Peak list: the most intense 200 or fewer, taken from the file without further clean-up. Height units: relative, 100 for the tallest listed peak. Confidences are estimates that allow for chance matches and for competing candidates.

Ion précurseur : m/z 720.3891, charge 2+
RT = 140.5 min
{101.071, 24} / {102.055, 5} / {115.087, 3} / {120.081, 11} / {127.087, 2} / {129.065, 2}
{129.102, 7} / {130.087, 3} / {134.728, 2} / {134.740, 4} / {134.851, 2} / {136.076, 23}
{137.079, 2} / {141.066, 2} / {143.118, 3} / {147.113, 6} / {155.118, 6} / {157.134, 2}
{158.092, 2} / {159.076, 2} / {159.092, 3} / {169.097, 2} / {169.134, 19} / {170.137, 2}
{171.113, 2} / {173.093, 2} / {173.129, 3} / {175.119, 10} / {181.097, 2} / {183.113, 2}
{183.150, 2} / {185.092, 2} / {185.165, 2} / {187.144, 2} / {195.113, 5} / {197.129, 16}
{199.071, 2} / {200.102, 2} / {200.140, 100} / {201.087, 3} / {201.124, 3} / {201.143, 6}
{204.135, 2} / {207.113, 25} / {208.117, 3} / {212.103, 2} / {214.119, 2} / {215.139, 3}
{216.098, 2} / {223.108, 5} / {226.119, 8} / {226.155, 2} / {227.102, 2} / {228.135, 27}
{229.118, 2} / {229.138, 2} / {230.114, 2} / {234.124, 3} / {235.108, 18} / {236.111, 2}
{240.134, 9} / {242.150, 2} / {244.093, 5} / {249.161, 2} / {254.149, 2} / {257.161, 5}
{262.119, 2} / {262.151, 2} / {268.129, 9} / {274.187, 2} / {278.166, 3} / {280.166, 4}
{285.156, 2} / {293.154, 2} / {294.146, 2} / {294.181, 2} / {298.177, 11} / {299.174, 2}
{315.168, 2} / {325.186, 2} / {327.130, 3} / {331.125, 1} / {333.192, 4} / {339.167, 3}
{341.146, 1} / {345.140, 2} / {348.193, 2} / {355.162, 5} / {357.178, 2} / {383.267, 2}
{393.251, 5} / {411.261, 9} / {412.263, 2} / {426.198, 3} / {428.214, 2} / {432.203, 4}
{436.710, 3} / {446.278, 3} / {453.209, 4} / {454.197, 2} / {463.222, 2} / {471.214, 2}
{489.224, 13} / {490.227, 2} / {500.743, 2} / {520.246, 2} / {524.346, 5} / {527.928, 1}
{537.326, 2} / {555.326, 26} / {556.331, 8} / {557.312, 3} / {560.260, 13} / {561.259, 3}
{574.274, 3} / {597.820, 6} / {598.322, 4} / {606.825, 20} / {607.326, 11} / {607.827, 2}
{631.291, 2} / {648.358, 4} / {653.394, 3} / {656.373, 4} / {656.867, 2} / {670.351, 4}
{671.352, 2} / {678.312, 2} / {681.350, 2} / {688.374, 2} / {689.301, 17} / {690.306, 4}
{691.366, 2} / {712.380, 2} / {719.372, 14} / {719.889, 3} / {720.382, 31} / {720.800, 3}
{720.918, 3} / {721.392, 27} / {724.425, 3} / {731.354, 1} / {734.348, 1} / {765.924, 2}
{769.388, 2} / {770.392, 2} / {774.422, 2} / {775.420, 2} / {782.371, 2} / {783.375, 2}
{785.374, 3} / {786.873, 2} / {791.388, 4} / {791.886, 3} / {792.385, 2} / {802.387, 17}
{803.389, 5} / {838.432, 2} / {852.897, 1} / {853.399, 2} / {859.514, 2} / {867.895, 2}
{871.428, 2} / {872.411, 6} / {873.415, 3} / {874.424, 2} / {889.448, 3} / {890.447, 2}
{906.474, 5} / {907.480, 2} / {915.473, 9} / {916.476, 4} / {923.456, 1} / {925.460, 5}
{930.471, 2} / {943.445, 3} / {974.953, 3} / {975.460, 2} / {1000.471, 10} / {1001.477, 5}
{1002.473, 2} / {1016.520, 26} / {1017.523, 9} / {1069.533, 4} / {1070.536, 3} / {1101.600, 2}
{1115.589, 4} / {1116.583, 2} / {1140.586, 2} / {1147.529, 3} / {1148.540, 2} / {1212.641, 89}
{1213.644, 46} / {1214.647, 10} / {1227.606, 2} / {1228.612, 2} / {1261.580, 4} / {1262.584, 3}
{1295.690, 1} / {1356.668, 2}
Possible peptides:
1. (+57.02)-AVPVTLIEAGPC(+57.02)R, probability 65%
Observed mass: 1438.764 Da
What each peak is: 101.071 a1 | 102.055 Imm-E | 129.065 b1 | 158.092 y1-NH3 | 169.134 int. VP-CO | 170.137 int. VP-CO M+1 | 173.093 int. EA-CO | 173.129 int. VT-CO | 175.119 y1 | 183.113 int. VT-H2O | 187.144 int. TL-CO | 197.129 int. VP | 200.140 a2 | 201.087 int. EA | 201.124 int. VT | 201.143 a2 M+1 | 215.139 int. TL | 226.119 int. AGP | 228.135 b2 | 229.138 b2 M+1 | 280.166 int. PVT-H2O | 298.177 int. PVT | 325.186 b3 | 355.162 int. EAGP | 411.261 int. PVTL | 412.263 int. PVTL M+1 | 432.203 y3 | 471.214 y4-H2O | 489.224 y4 | 490.227 y4 M+1 | 524.346 int. PVTLI | 560.260 y5 | 561.259 y5 M+1 | 597.820 y11-H2O^2+ | 598.322 y11-H2O^2+ M+1 | 606.825 y11^2+ | 607.326 y11^2+ M+1 | 607.827 y11^2+ M+2 | 689.301 y6 | 690.306 y6 M+1 | 802.387 y7 | 803.389 y7 M+1 | 915.473 y8 | 916.476 y8 M+1 | 1016.520 y9 | 1017.523 y9 M+1 | 1115.589 y10 | 1116.583 y10 M+1 | 1212.641 y11 | 1213.644 y11 M+1 | 1214.647 y11 M+2

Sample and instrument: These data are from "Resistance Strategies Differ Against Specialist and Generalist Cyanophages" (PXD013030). Sample details: organism: Synechococcus; treatment: cyanophage infection. enzyme=trypsin. Recorded with HCD fragmentation (instrument: Q Exactive).